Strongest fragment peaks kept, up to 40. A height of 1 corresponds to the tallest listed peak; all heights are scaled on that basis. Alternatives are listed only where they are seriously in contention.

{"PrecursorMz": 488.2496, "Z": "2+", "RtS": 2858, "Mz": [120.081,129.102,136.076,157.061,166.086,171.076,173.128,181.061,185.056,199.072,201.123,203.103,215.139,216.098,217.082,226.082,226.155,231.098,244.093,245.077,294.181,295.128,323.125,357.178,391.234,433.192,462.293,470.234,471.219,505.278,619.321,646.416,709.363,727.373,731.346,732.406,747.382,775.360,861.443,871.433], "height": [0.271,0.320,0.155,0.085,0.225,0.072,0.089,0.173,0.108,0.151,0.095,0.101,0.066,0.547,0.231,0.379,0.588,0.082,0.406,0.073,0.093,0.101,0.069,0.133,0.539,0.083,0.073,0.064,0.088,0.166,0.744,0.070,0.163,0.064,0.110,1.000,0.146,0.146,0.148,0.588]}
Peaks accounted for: 166.086 = y1 +F; 294.181 = y2 +K; 391.234 = y3 +P; 505.278 = y4 +N; 619.321 = y5 +N; 732.406 = y6 +I; 861.443 = y7 +E; 244.093 = b2 +NE; 357.178 = b3 +I; 471.219 = b4 +N; 226.082 = b2-H2O; 216.098 = a2; 226.155 = int. PK; 120.081 = imm(F)
Likeliest peptide: NEINNPKF
Estimated probability: 99%
Modifications: none | Chemical formula: C43H66N12O14 | Precursor mass error: +2.6 ppm | From protein: Splicing factor 3A subunit 1 (SF3A1, Q15459) | Protein positions: 74-81 | Neutral mass: 974.485 Da | Order not fixed by the main ion series: none

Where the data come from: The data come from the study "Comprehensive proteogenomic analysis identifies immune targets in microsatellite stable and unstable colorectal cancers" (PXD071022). Sample: Homo sapiens. The sample: material: primary tumor tissue (large intestine); clinical group: colorectal adenocarcinoma; extract: HLA class I peptides (W6/32 immunoprecipitation). The peptides went into the measurement without being digested by a protease. Spectrometer: Orbitrap Ascend.